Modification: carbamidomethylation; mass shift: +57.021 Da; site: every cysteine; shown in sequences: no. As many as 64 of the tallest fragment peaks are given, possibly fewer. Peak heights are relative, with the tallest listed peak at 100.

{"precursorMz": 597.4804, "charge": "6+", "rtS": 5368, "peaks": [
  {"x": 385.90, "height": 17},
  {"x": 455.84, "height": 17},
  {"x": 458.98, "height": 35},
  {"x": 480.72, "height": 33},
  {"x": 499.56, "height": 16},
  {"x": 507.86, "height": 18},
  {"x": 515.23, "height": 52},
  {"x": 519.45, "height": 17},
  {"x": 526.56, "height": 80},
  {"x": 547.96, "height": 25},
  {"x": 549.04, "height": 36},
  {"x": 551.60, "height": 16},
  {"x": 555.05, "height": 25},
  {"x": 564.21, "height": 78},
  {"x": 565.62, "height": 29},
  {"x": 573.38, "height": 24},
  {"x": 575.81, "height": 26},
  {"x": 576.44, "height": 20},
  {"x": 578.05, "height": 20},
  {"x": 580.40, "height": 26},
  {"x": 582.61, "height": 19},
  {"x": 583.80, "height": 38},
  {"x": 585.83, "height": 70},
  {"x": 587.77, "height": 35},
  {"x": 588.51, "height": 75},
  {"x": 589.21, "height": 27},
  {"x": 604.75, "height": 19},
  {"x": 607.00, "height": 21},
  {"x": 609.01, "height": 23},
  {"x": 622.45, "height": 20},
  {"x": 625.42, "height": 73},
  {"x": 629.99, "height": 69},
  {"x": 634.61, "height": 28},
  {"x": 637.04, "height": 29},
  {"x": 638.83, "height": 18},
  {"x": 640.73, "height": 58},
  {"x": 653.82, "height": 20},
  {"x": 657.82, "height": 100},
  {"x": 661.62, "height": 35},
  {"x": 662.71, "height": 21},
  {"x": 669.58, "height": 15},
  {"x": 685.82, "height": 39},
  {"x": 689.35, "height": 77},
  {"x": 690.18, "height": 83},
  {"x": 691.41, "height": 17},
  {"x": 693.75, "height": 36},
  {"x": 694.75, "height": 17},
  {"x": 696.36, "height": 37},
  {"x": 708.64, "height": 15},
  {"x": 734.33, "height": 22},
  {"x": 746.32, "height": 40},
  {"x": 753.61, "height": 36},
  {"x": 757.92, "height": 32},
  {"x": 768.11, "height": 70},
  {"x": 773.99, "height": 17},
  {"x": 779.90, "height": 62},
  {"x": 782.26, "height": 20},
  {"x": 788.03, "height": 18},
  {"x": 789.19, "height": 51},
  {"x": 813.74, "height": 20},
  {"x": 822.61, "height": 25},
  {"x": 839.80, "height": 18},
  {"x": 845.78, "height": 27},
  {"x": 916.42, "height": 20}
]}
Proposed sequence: MKDTQLAQITLTDDSTGAIANPIHLSTAYKHPK
Assignment confidence: fairly confident
Mods: none
Calculated monoisotopic mass: 3578.8403 Da
Mass error: -0.4 ppm
Intensity explained: 13%
Bonds covered: 6 of 32
Protein's organism: Staphylococcus aureus
Order not fixed by the main ion series: M1-Q8, T10-L11, S15-G17, A18-K33
Explained peaks:
| m/z | ion |
|---|---|
| 587.77 | y16^3+ |
| 746.32 | y21^3+ |
| 779.90 | y22^3+ |
| 916.42 | b8 |
| 458.98 | b8^2+ |
| 515.23 | b9^2+ |
| 622.45 | b11^2+ |
| 788.03 | b14^2+ |

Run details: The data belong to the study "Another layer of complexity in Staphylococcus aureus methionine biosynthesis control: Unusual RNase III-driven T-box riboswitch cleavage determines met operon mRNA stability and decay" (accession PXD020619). Sample organism: Staphylococcus aureus subsp. aureus str. Newman. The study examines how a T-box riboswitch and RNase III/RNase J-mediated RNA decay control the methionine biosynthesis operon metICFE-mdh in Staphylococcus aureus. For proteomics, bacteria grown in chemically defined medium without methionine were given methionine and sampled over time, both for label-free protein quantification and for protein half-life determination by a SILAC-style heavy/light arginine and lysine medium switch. Digestion protease: trypsin. Acquired with CID fragmentation. Low-resolution MS/MS; allow 0.5 m/z on fragment masses.